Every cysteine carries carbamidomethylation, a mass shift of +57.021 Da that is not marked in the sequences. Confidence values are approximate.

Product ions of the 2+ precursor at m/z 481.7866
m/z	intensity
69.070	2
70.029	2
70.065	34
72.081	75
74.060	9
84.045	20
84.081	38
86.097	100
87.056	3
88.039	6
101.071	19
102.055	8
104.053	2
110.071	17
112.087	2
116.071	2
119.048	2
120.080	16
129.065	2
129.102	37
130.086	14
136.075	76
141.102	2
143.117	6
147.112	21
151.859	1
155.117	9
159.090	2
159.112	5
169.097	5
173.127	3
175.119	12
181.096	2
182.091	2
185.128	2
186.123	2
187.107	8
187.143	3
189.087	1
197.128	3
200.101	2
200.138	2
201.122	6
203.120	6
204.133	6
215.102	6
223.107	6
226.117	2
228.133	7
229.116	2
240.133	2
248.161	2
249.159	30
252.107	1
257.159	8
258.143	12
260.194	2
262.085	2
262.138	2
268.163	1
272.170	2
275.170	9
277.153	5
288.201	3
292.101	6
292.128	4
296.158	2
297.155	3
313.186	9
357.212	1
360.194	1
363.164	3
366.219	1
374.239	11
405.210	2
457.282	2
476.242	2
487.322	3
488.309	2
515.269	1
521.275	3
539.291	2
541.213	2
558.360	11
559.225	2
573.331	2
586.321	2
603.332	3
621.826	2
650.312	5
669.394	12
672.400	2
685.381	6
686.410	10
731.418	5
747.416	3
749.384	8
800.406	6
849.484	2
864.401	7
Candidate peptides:
#1 LYQAIVQK 99%
PTMs: none | Calculated mass: 961.5597 Da | Mass error: -1.1 ppm | Explained intensity: 64% | Cleavages seen: 7 of 7 | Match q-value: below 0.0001 | From protein: Uncharacterized protein (MEDL_51612, A0A8S3U9Y4) | Residues: 148-155 | Organism: Mytilus edulis | Residues whose order the peaks leave open: none
Marked peaks: immonium V (72.081) | immonium Q-NH3 (84.045) | immonium K-NH3 (84.081) | immonium L/I (86.097) | immonium Q (101.071) | y1-H2O (129.102) | y1-NH3 (130.086) | immonium Y (136.075) | y1 (147.112) | internal AI (185.128) | internal QA (200.101) | internal VQ-CO (200.138) | internal VQ (228.133) | a2 (249.159) | y2-H2O (257.159) | y2-NH3 (258.143) | y2 (275.170) | b2 (277.153) | internal YQ (292.128) | internal QAI (313.186) | y3-NH3 (357.212) | internal YQA (363.164) | y3 (374.239) | b3 (405.210) | b4 (476.242) | y4 (487.322) | y5 (558.360) | y6-NH3 (669.394) | y6 (686.410) | y7 (849.484)

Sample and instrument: Taxonomy: Mytilus edulis. Experimental condition: material: digestive gland mitochondria; extract: phosphoprotein enrichment; treatment: normoxic control. Protease used: trypsin. Instrument | Q Exactive.